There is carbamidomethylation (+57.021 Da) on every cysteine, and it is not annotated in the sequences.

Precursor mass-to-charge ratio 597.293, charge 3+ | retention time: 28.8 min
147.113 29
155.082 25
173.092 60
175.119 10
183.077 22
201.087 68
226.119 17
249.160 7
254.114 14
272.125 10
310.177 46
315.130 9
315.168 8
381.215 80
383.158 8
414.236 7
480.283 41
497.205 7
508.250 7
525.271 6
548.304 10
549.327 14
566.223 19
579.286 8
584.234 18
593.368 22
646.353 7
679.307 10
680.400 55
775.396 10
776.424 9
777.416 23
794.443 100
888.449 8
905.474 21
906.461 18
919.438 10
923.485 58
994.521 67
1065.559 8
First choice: HELQANCYEKVKDR, probability 60%; alternatively something else, probability 40%
Interpreted peaks: 175.12 y_1 | 508.25 b_4 | 579.29 b_5
Probable second peptide in the scan: EAAENSLVAYK (2+, m/z 597.80): 147.11 y_1 | 201.09 b_2 | 272.13 b_3 | 310.18 y_2 | 381.22 y_3 | 480.28 y_4 | 593.37 y_5 | 680.40 y_6 | 794.44 y_7 | 923.49 y_8 | 994.52 y_9 | 1065.56 y_10

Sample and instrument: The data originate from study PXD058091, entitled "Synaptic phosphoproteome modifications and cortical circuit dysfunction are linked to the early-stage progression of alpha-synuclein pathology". Sample from Mus musculus. Sample conditions: strain: C57; material: sensorimotor cortex homogenate; treatment: alpha-synuclein preformed fibrils; time: 3 months post-injection; extract: phosphopeptide enrichment (PolyMAC). Proteolysis: trypsin. The measurements used Orbitrap Fusion Lumos as the mass spectrometer and HCD for fragmentation.